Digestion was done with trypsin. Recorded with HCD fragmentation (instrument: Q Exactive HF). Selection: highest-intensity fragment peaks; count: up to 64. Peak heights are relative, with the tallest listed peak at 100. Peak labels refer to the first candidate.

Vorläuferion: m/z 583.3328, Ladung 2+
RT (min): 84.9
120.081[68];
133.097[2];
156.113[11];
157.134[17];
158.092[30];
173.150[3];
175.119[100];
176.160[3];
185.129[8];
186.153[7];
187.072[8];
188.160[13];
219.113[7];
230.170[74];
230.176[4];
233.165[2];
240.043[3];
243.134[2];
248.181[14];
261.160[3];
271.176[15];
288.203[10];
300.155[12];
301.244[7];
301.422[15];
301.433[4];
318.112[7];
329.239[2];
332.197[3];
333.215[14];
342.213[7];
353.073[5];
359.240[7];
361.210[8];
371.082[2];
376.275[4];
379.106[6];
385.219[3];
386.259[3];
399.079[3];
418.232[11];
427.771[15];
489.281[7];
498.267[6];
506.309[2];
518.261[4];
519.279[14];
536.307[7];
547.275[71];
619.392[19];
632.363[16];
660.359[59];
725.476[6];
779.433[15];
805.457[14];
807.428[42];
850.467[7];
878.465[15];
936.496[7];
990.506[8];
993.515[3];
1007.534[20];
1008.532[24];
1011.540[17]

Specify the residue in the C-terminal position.
Arginine, i.e. R.

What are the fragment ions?
175.119,y1 +R
288.203,y2 +L
359.240,y3 +A
506.309,y4 +F
619.392,y5 +L
805.457,y7 +GE
361.210,b1 +[+229.1629]-M
418.232,b2 +G
547.275,b3 +E
660.359,b4 +L
807.428,b5 +F
878.465,b6 +A
158.092,y1-17
271.176,y2-17
342.213,y3-17
489.281,y4-17
333.215,a1
519.279,a3
632.363,a4
779.433,a5
850.467,a6
157.134,internal-AL-28
185.129,internal-AL
187.072,internal-GE
219.113,internal-FA
233.165,internal-LF-28
243.134,internal-EL
261.160,internal-LF
300.155,internal-GEL
332.197,internal-LFA
120.081,Imm-F
230.170,cleaved tag

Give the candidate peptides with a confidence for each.
1) [+229.1629]-MGELFALR (prob. 0.99)

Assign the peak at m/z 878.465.
m/z 878.465 is assigned as b6, that is, the first 6 residues (MGELFA), charge 1+.